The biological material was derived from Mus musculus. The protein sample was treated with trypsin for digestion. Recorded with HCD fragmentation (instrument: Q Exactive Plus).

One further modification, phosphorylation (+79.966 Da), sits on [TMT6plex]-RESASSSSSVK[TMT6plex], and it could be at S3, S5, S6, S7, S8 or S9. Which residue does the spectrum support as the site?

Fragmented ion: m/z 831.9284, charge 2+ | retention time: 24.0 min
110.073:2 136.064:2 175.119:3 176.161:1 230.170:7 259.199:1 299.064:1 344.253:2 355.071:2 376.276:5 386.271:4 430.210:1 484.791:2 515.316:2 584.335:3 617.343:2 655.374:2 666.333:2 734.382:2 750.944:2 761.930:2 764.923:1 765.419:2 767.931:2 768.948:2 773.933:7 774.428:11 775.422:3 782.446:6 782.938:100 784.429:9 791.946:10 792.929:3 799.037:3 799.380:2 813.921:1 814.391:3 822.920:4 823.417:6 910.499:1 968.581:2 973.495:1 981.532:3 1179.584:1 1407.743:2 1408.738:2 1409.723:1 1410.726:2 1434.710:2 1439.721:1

Putting the modification on S3 matches y7 at 910.499 and y8 at 981.532; putting it on S5 does not. When tested against y7 at 910.499 and y8 at 981.532, the placement at S3 holds and the placement at S6 does not. S3 fits y7 at 910.499 and y8 at 981.532; the alternative, S7, fails to. The site of modification is S3; the peptide is [TMT6plex]-RES[Phospho]ASSSSSVK[TMT6plex].

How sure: 0.98
Assignments:
ion	m/z
cleaved tag	230.17
y1	376.28
b1	386.27
b2	515.32
b3-H3PO4	584.34
b4-H3PO4	655.37
prec-H3PO4^2	782.94
prec-H2O^2	822.92
prec-NH3^2	823.42
y7	910.50
y8	981.53
y10-H3PO4	1179.58